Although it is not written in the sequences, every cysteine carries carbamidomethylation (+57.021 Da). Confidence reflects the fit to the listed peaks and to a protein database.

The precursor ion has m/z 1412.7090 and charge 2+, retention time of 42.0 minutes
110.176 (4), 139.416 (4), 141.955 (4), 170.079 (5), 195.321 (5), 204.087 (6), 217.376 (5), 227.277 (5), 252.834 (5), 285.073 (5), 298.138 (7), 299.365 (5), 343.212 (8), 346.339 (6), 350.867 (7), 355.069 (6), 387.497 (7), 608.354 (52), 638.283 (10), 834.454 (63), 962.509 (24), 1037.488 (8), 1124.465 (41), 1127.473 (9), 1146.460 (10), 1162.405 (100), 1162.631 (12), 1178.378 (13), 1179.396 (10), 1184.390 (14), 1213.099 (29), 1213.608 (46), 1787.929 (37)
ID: ALSQPEAGPGEPDQLTASLQPEPPAPAR 0.90
Elemental formula: C122H194N34O43
Calculated mass: 2823.4039 Da
Precursor error: -0.2 ppm
Matched intensity: 49%
Protein's organism: Homo sapiens
Precursor neutral mass: 2823.403 Da
Peak identities:
110.176 4 unassigned
139.416 4 unassigned
141.955 4 unassigned
170.079 5 unassigned
195.321 5 unassigned
204.087 6 unassigned
217.376 5 unassigned
227.277 5 unassigned
252.834 5 unassigned
285.073 5 unassigned
298.138 7 unassigned
299.365 5 unassigned
343.212 8 y3
346.339 6 unassigned
350.867 7 unassigned
355.069 6 unassigned
387.497 7 unassigned
608.354 52 y6
638.283 10 unassigned
834.454 63 y8
962.509 24 y9
1037.488 8 b11
1124.465 41 unassigned
1127.473 9 unassigned
1146.460 10 unassigned
1162.405 100 unassigned
1162.631 12 y11
1178.378 13 unassigned
1179.396 10 unassigned
1184.390 14 unassigned
1213.099 29 y24^2
1213.608 46 y24^2 iso1
1787.929 37 y17

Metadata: Sample: Homo sapiens. Protease used: trypsin. Note that fragmentation was by HCD.